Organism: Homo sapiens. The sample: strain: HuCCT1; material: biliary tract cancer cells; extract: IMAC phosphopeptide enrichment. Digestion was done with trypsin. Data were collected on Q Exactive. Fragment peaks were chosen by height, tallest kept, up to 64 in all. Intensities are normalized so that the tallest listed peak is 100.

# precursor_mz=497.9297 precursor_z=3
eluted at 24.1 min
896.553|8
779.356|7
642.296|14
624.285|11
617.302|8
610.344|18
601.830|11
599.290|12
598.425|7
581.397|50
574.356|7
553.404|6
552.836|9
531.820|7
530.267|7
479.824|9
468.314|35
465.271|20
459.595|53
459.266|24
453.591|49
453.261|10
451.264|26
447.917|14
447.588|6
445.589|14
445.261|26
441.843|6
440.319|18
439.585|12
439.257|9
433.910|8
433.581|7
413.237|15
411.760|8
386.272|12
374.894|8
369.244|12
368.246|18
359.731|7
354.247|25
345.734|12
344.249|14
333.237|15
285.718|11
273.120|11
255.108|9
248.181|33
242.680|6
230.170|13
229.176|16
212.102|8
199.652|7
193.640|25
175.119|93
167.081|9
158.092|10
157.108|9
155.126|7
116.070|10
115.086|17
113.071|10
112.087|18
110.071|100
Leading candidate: [TMT6plex]-RVLHSGS[Phospho]RDR (moderate); else [TMT6plex]-RVLHS[Phospho]GSRDR (very weak)
Localization is not certain.
Labelled peaks for the first candidate:
175.119: y1
386.272: b1
193.640: b1(2+)
598.425: b3
368.246: b4(2+)
411.760: b5(2+)
157.108: y1-H2O
158.092: y1-NH3
273.120: y2-NH3
468.314: b2-NH3
581.397: b3-NH3
359.731: b4-NH3(2+)
552.836: b8-H3PO4(2+)
610.344: b9-H3PO4(2+)
465.271: precursor-H3PO4(3+)
110.071: H immonium
112.087: R-NH3 immonium
230.170: whole tag